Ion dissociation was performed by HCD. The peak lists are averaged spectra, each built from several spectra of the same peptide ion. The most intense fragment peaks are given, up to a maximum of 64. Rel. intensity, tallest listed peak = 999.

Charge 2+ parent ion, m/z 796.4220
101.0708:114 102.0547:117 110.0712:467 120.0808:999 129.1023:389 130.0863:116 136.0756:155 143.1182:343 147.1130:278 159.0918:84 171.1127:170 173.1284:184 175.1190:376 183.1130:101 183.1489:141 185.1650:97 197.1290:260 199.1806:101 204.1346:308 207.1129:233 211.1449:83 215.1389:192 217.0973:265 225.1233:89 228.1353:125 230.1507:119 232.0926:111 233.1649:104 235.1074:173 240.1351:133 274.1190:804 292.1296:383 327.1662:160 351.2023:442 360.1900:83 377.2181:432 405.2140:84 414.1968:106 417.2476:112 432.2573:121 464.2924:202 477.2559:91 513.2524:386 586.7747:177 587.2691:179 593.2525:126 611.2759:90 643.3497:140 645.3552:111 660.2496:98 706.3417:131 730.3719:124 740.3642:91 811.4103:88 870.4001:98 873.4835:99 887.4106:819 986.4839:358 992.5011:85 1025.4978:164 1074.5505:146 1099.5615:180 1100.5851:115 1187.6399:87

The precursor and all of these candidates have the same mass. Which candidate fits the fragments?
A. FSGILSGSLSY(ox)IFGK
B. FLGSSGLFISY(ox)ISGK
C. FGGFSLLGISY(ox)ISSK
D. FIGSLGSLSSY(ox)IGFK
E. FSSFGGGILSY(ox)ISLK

A fits best. Looking at matched b and y ions, we get 11 for A, 5 for B, 1 for C, 8 for D and 2 for E.

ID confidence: very strong, 99%
Assigned peaks: 120.0808: immonium F | 129.1023: y1-H2O | 130.0863: y1-NH3 | 136.0756: immonium Y | 147.1130: y1 | 204.1346: y2 | 207.1129: a2 | 217.0973: b2-H2O | 232.0926: SGS internal | 235.1074: b2 | 274.1190: b3-H2O | 292.1296: b3 | 351.2023: y3 | 377.2181: a4 | 405.2140: b4 | 464.2924: y4 | 643.3497: y5 | 730.3719: y6 | 1074.5505: y10 | 1187.6399: y11